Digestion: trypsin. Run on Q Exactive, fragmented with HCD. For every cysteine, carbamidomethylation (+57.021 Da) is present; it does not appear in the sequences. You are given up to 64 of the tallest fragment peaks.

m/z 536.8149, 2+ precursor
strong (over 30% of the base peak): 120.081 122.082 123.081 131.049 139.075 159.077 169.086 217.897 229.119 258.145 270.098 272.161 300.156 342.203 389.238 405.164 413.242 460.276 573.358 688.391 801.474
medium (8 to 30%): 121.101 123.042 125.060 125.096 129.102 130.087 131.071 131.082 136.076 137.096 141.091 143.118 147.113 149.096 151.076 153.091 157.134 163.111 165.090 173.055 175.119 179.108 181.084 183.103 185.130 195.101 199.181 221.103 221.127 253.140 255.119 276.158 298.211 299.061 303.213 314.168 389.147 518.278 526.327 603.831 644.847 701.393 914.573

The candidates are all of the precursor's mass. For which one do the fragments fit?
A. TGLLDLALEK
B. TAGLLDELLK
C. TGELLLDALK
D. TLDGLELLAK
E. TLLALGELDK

A, TGLLDLALEK. Matching b and y ions: 10 for A, 1 for B, 3 for C, 2 for D and 1 for E.

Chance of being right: 0.99
Interpreted peaks: {"129.102": "y1-H2O+", "130.087": "y1-NH3+", "131.082": "a2+", "147.113": "y1+", "159.077": "b2+", "258.145": "y2-H2O+", "272.161": "b3+", "276.158": "y2+", "298.211": "internal LAL", "300.156": "internal DLA", "342.203": "internal LLD", "389.238": "y3+", "413.242": "internal LDLA", "460.276": "y4+", "573.358": "y5+", "688.391": "y6+", "801.474": "y7+", "914.573": "y8+"}